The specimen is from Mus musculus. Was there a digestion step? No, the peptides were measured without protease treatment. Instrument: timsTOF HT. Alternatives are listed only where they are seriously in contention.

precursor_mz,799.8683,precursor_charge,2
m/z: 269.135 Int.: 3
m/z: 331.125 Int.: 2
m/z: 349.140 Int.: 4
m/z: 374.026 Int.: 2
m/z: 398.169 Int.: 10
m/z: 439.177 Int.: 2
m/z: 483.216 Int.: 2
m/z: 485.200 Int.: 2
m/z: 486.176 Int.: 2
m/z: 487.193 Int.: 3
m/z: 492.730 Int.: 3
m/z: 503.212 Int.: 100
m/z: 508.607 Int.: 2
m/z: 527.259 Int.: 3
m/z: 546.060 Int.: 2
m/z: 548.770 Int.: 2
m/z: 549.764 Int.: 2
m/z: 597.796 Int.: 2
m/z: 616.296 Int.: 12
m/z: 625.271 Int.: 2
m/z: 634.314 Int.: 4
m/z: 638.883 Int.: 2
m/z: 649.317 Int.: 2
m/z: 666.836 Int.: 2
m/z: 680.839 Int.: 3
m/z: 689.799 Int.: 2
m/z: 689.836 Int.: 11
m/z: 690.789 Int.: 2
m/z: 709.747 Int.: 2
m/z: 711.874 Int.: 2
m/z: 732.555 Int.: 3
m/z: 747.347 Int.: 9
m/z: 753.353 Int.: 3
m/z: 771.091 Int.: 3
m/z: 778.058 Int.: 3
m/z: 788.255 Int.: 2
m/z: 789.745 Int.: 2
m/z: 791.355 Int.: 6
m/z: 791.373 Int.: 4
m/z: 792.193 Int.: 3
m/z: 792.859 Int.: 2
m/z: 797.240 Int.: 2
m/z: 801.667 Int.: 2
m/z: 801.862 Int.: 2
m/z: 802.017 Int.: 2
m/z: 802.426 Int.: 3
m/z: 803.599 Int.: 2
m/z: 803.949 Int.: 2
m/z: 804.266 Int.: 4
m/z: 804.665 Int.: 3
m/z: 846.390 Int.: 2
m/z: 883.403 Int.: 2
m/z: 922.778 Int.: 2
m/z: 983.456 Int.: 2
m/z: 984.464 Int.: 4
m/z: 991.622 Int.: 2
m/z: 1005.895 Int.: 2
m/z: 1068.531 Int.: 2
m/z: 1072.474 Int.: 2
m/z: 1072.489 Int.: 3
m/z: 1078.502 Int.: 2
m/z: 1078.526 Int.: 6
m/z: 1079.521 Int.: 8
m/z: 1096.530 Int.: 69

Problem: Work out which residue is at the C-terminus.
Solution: Serine, symbol S.

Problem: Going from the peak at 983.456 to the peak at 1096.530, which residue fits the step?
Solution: The two peaks differ by 113.074; this matches leucine or isoleucine (L/I), residue mass 113.084.

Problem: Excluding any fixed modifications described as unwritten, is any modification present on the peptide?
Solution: No, none to report.

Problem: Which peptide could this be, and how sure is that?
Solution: ERGPSPEETLPGQDS
Confidence: 99%
Lower-ranked matches: none close

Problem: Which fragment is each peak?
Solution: 331.125 -> y3-H2O, 349.140 -> y3, 398.169 -> int PGQD, 483.216 -> b9-H2O 2+, 485.200 -> y5-H2O, 486.176 -> y5-NH3, 503.212 -> y5, 527.259 -> b5, 548.770 -> b10 2+, 616.296 -> y6, 680.839 -> b13-H2O 2+, 689.836 -> b13 2+, 747.347 -> b14 2+, 753.353 -> b7, 791.355 -> precursor-NH3 2+, 846.390 -> y8, 983.456 -> b9, 1068.531 -> a10, 1072.474 -> y10, 1078.526 -> b10-H2O, 1079.521 -> b10-NH3, 1096.530 -> b10